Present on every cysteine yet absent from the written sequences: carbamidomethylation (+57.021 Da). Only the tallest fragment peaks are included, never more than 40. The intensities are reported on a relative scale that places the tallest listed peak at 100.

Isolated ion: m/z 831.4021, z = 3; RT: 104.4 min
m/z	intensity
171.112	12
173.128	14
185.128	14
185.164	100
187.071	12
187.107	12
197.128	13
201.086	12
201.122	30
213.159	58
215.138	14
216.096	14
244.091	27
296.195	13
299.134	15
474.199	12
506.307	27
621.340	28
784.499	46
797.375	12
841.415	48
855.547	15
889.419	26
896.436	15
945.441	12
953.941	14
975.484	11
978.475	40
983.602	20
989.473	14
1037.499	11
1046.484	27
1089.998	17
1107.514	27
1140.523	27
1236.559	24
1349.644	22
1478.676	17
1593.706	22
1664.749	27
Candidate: IVTSGGAELADELEEHGYDRFLA, probability 0.99
Modifications: none
Calculated monoisotopic mass: 2491.1867 Da
Mass error: -0.9 ppm
Backbone bonds with an ion: 15 of 22
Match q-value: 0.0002
Neutral mass: 2491.184 Da
Peak assignments: 506.307 is y4, 621.340 is y5, 841.415 is y7, 978.475 is y8, 1107.514 is y9, 1236.559 is y10, 1349.644 is y11, 1478.676 is y12, 1593.706 is y13, 1664.749 is y14, 889.419 is y15²⁺, 953.941 is y16²⁺, 1046.484 is y19²⁺, 1089.998 is y20²⁺, 1140.523 is y21²⁺, 213.159 is b2, 185.128 is y2-H2O, 296.195 is b3-H2O, 185.164 is a2, 173.128 is int. VT-CO, 187.071 is int. AD, 201.086 is int. AE, 201.122 is int. VT

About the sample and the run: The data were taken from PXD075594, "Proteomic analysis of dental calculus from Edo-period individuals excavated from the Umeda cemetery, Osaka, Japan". Calculus (<10 mg) decalcified with EDTA (Tryps-IN protocol); EDTA supernatant and washed pellet fractions digested with trypsin and Lys-C, C18 StageTip cleanup; LC-MS/MS on Orbitrap Q Exactive Plus. The proteins had been digested by trypsin. Fragmentation by HCD; spectra measured on Q Exactive Plus.